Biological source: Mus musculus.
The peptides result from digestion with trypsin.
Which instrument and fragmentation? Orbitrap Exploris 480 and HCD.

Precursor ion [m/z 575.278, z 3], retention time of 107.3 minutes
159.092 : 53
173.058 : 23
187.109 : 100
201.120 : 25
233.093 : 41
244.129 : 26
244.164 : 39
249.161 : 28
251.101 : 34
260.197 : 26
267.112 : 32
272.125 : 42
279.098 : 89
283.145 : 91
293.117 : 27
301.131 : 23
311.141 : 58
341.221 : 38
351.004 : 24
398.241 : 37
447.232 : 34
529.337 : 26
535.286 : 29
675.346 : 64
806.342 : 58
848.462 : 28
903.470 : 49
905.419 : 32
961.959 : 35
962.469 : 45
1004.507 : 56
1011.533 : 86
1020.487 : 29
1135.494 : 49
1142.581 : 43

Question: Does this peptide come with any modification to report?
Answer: Nope.

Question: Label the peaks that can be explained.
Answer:
ion	m/z
b2	173.058
a3	244.129
y2	244.164
b3	272.125
y3	341.221
y4	398.241
y8	848.462
y9	1011.533
y10	1142.581

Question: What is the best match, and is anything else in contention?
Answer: DGVYFMYEALHGPPK
Confidence: high
Alternatives: -

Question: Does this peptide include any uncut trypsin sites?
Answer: Missed sites: 0.

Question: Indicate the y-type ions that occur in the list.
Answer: y2, y3, y4, y8, y9 and y10.

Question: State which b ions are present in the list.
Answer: b2 and b3.

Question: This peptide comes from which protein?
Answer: Adenylosuccinate synthetase isozyme 1 (Adss1, P28650), residues 234 to 248.